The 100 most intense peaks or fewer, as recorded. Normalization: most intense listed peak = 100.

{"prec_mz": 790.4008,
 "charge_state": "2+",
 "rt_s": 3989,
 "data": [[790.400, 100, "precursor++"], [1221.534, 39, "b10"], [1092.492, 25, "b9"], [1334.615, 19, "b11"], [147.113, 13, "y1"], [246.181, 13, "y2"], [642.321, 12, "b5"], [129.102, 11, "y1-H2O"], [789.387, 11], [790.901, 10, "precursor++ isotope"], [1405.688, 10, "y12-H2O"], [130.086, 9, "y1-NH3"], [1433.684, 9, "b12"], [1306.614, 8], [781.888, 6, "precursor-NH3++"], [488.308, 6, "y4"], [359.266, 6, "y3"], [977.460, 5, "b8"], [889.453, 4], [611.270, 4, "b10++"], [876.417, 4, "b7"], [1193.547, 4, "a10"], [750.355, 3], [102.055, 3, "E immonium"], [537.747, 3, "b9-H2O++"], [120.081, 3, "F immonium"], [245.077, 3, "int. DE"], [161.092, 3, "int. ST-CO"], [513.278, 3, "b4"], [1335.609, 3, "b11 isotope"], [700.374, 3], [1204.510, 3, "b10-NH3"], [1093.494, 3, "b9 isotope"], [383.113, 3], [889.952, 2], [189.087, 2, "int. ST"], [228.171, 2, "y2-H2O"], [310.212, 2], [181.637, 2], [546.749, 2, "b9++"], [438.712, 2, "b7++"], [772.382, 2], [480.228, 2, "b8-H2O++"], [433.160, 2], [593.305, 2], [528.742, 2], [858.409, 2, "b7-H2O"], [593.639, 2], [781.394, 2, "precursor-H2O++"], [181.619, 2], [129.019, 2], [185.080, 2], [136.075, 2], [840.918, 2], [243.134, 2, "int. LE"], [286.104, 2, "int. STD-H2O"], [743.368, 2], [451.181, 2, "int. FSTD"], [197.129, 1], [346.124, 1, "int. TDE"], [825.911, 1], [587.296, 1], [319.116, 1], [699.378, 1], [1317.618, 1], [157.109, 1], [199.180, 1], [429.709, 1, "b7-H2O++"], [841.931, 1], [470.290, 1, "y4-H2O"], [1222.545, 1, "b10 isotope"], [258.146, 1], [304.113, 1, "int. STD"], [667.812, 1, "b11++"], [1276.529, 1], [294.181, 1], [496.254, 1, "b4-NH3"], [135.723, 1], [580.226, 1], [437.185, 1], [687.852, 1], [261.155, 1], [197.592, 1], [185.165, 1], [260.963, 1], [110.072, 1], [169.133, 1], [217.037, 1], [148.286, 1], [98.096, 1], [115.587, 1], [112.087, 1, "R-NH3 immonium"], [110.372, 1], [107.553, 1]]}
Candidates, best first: {"RENLEFSTDELVK": "99%"}
Intensity explained: 80%
Bond coverage: 8 of 12

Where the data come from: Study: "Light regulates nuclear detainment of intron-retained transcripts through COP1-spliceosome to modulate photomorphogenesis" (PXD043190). This one is from Arabidopsis thaliana. Sample conditions: genotype: DCS2 overexpression (YFP tag); treatment: immunoprecipitation bait DCS2 (YFP tag). The peptides result from digestion with trypsin. Run on Orbitrap Fusion, fragmented with HCD.